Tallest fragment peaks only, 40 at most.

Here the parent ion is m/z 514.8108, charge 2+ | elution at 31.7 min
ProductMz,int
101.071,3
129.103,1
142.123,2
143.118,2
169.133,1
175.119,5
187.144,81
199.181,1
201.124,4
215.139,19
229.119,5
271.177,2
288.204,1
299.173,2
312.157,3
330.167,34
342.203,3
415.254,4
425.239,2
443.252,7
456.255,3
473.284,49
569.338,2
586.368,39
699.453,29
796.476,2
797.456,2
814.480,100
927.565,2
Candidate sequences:
* TLDLIGQLR (prob. 99%)
Modified residues: none
Theoretical neutral mass: 1027.6026 Da
Matched intensity: 98%
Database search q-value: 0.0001
Protein: Flavoprotein domain-containing protein (MMP0204, Q6M0R5)
Species: Methanococcus maripaludis
Matched peaks:
101.071: Imm-Q
175.119: y1
187.144: a2
201.124: LD-CO internal
215.139: b2
229.119: LD internal
271.177: y2-NH3
288.204: y2
299.173: IGQ internal
312.157: b3-H2O
330.167: b3
342.203: LDL internal
415.254: a4
425.239: b4-H2O
443.252: b4
456.255: y4-NH3
473.284: y4
569.338: y5-NH3
586.368: y5
699.453: y6
796.476: y7-H2O
797.456: y7-NH3
814.480: y7
927.565: y8

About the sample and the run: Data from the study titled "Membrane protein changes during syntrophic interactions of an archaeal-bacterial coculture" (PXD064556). Species listed for the study: Nitratidesulfovibrio vulgaris str. Hildenborough and Methanococcus maripaludis S2. Conditions of this sample: treatment: monoculture; material: whole cells; medium: CCMA medium, anaerobic, 37 °C; time: stationary phase. Digested with trypsin. Fragmentation: HCD; instrument: Orbitrap Exploris 480.